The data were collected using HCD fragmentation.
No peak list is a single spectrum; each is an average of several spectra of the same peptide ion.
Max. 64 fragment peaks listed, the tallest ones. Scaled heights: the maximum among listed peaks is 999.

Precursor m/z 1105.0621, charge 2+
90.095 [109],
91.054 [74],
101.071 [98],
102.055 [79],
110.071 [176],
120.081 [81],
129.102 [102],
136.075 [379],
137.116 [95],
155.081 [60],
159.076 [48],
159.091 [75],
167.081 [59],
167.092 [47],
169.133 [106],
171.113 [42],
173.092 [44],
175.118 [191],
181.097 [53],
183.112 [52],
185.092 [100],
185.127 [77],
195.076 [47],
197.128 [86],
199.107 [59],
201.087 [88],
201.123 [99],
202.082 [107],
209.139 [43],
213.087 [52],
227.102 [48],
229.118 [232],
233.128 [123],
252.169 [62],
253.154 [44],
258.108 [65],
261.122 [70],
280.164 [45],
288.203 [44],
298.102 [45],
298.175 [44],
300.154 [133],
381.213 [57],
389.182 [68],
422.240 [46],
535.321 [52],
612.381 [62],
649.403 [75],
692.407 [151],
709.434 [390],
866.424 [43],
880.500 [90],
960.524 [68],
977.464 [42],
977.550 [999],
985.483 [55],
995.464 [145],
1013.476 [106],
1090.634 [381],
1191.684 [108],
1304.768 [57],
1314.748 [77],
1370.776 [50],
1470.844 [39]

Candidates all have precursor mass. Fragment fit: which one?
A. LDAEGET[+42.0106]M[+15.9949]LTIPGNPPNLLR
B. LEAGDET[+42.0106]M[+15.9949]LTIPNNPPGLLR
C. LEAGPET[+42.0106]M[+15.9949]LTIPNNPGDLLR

A

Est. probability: 99%
Marked peaks: 102.055 = immonium E; 155.081 = int. PG; 173.092 = int. AE-28; 175.118 = y1; 201.087 = int. AE; 201.123 = a2; 229.118 = b2; 233.128 = int. M[+15.9949]L-28; 258.108 = int. AEG; 261.122 = int. M[+15.9949]L; 288.203 = y2; 300.154 = b3; 422.240 = int. PPNL; 535.321 = int. PPNLL; 612.381 = y5; 692.407 = y6-17; 709.434 = y6; 880.500 = y8; 960.524 = y9-17; 977.550 = y9; 1090.634 = y10; 1191.684 = y11; 1304.768 = y12